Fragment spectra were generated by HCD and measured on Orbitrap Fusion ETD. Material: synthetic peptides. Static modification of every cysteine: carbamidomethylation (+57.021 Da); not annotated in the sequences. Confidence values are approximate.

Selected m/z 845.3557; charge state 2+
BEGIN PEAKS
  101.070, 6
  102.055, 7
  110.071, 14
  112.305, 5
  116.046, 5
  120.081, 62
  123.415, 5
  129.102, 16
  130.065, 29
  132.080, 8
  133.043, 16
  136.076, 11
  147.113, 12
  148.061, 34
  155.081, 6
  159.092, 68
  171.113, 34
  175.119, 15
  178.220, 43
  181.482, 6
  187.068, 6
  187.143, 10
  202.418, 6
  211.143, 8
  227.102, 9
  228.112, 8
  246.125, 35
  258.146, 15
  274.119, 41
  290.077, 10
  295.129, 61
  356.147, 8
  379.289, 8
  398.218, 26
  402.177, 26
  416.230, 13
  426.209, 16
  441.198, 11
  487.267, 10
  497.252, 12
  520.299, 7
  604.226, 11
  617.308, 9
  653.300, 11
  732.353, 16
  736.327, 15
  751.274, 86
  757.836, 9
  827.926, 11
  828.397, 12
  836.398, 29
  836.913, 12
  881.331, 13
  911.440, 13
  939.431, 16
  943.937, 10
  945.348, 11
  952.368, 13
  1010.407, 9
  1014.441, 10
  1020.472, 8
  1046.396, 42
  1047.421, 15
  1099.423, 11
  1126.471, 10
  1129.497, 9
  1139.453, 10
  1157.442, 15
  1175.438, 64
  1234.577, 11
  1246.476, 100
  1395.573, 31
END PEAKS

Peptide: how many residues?
Its length is 15 residues.

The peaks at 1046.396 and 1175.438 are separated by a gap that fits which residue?
Gap of 129.042 observed, consistent with residue mass 129.043 for glutamate (E).

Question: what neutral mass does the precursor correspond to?
Take the m/z, subtract 1.00728, multiply what remains by 2, and you get 1688.697 Da.

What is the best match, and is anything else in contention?
LGSWAETGHPDDEFE
Reliability: 0.99

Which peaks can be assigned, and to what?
{"148.061": "y(1)+ +E", "295.129": "y(2)+ +F", "751.274": "y(6)+", "945.348": "y(8)+ +GH", "1046.396": "y(9)+ +T", "1175.438": "y(10)+ +E", "1246.476": "y(11)+ +A", "171.113": "b(2)+ +LG", "258.146": "b(3)+ +S", "939.431": "b(9)+", "1395.573": "b(13)+", "1157.442": "y(10)-H2O+", "426.209": "b(4)-H2O+", "497.252": "b(5)-H2O+", "911.440": "a(9)+", "246.125": "int. SW-CO", "274.119": "int. SW", "402.177": "int. GSWA", "604.226": "int. PDDEF", "102.055": "imm(E)", "110.071": "imm(H)", "120.081": "imm(F)", "159.092": "imm(W)"}